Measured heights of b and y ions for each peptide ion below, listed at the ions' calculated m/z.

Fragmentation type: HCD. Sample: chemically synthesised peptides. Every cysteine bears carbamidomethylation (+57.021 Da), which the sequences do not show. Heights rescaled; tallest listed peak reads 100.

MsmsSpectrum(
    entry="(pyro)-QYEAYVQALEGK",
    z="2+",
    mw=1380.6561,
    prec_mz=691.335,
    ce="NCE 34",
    masses=[147.113, 204.134, 275.103, 333.177, 404.145, 446.261, 454.248, 475.182, 517.298, 638.246, 645.357, 737.314, 744.425, 907.488, 936.410, 978.525, 1107.568],
    heights=[6, 28, 48, 23, 100, 20, 1, 66, 30, 13, 34, 3, 52, 27, 3, 12, 1],
    annotation=["y1", "y2", "b2", "y3", "b3", "y4", "y8++", "b4", "y5", "b5", "y6", "b6", "y7", "y8", "b8", "y9", "y10"]
)

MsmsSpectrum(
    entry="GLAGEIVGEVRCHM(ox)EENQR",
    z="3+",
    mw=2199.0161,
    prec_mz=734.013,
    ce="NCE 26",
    masses=[171.113, 242.150, 299.171, 417.220, 428.214, 541.298, 546.263, 621.319, 638.269, 640.366, 687.804, 689.848, 752.325, 763.366, 780.836, 822.341, 830.370, 886.912, 951.433, 979.944, 1015.463, 1241.631],
    heights=[26, 15, 5, 1, 18, 17, 1, 4, 6, 12, 14, 2, 9, 1, 100, 4, 99, 62, 21, 64, 56, 2],
    annotation=["b2", "b3", "b4", "y3", "b5", "b6", "y4", "b12++", "y9++", "b7", "y10++", "b13++", "y11++", "b14++", "y12++", "y6", "y13++", "y14++", "y15++", "y16++", "y17++", "b12"]
)

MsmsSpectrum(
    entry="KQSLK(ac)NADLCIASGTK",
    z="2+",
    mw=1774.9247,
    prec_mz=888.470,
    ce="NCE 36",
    masses=[147.113, 248.160, 257.161, 305.182, 392.214, 463.251, 464.248, 576.335, 627.382, 736.366, 849.450, 927.489, 964.477, 1035.514, 1040.573, 1149.557, 1200.604, 1319.662, 1519.778],
    heights=[44, 15, 28, 49, 75, 100, 12, 35, 14, 54, 55, 29, 31, 40, 12, 41, 14, 38, 36],
    annotation=["y1", "y2", "b2", "y3", "y4", "y5", "b8++", "y6", "b5", "y7", "y8", "b8", "y9", "y10", "b9", "y11", "b10", "y12", "y14"]
)

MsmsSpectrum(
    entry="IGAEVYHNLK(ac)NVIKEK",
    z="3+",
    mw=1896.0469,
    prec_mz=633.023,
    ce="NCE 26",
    masses=[171.113, 242.150, 276.155, 371.193, 404.250, 517.334, 564.343, 584.311, 616.403, 632.872, 641.333, 690.867, 714.404, 730.446, 763.938, 828.459, 863.978, 875.978, 892.489],
    heights=[9, 4, 1, 2, 2, 4, 1, 1, 1, 14, 2, 1, 16, 6, 14, 18, 32, 1, 100],
    annotation=["b2", "b3", "y2", "b4", "y3", "y4", "y9++", "b10++", "y5", "y10++", "b11++", "b12++", "y11++", "y6", "y12++", "y13++", "y14++", "b15++", "y15++"]
)

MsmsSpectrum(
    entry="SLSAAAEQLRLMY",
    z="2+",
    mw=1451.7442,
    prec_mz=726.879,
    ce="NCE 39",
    masses=[182.081, 201.123, 288.155, 313.122, 359.193, 412.228, 430.230, 501.267, 582.307, 583.305, 695.391, 823.449, 952.492, 1023.529, 1027.553, 1094.566, 1140.637, 1165.603, 1252.635],
    heights=[50, 100, 29, 9, 7, 10, 4, 3, 35, 6, 24, 42, 46, 66, 14, 55, 4, 26, 53],
    annotation=["y1", "b2", "b3", "y2", "b4", "y6++", "b5", "b6", "y4", "y10++", "y5", "y6", "y7", "y8", "b10", "y9", "b11", "y10", "y11"]
)

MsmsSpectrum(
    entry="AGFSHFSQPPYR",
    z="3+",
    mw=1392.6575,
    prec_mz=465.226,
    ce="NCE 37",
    masses=[129.066, 175.119, 218.121, 266.648, 276.134, 324.150, 338.182, 363.166, 435.235, 500.225, 516.257, 532.288, 559.773, 647.294, 660.346, 661.817, 734.326, 747.378, 862.384, 894.447, 1031.506, 1118.538],
    heights=[15, 33, 3, 14, 1, 4, 8, 2, 61, 10, 13, 100, 1, 8, 6, 1, 6, 32, 1, 34, 4, 2],
    annotation=["b2", "y1", "y3++", "y4++", "b3", "b6++", "y2", "b4", "y3", "b5", "y8++", "y4", "y9++", "b6", "y5", "y11++", "b7", "y6", "b8", "y7", "y8", "y9"]
)

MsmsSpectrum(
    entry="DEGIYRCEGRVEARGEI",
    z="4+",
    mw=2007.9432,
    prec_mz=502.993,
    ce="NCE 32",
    masses=[132.102, 245.077, 302.098, 477.909, 493.773, 532.263, 545.304, 558.294, 569.958, 588.965, 631.979, 638.309],
    heights=[2, 10, 3, 5, 9, 28, 2, 1, 8, 100, 5, 2],
    annotation=["y1", "b2", "b3", "y12+++", "y9++", "y13+++", "y5", "y10++", "y14+++", "y15+++", "y16+++", "y11++"]
)

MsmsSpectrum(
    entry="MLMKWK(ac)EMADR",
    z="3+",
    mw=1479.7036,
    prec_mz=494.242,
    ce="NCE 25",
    masses=[175.119, 245.132, 361.183, 430.730, 489.229, 492.223, 495.251, 553.277, 618.797, 621.266, 675.339, 791.372, 977.451],
    heights=[3, 12, 3, 1, 3, 5, 1, 14, 100, 7, 51, 4, 8],
    annotation=["y1", "b2", "y3", "b6++", "y7++", "y4", "b7++", "y8++", "y9++", "y5", "y10++", "y6", "y7"]
)

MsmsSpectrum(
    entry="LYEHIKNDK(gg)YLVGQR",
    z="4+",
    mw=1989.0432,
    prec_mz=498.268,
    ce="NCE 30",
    masses=[175.119, 230.137, 277.155, 286.679, 303.178, 360.199, 406.197, 445.577, 459.267, 473.574, 483.272, 489.280, 507.256, 511.268, 528.958, 543.256, 546.793, 571.973, 572.352, 603.815, 626.327, 628.325, 656.340, 667.862, 709.857, 724.404, 735.415, 766.399, 784.435, 792.934, 1013.505],
    heights=[11, 5, 10, 2, 5, 100, 1, 4, 85, 1, 7, 2, 6, 3, 10, 11, 2, 3, 30, 2, 23, 9, 6, 10, 23, 7, 15, 15, 2, 5, 3],
    annotation=["y1", "y4++", "b2", "y5++", "y2", "y3", "b3", "y10+++", "y4", "b10+++", "y11+++", "y7++", "b8++", "b11+++", "y12+++", "b4", "y8++", "y13+++", "y5", "y9++", "y14+++", "b9++", "b5", "y10++", "b10++", "y11++", "y6", "b11++", "b6", "y12++", "b8"]
)

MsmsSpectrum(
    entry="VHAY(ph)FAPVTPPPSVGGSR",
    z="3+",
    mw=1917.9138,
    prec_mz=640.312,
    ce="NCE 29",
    masses=[237.135, 262.151, 308.172, 330.177, 376.194, 378.704, 385.157, 427.230, 433.683, 477.754, 533.742, 551.201, 562.294, 659.347, 698.270, 756.400, 769.307, 853.453, 866.360, 954.500, 965.428, 1053.569, 1066.476],
    heights=[3, 2, 2, 8, 2, 42, 2, 100, 5, 6, 8, 4, 1, 23, 8, 35, 60, 47, 2, 8, 17, 2, 8],
    annotation=["b2", "y2", "b3", "y7++", "y4", "y8++", "b6++", "y9++", "b7++", "y10++", "b9++", "b4", "y6", "y7", "b5", "y8", "b6", "y9", "b7", "y10", "b8", "y11", "b9"]
)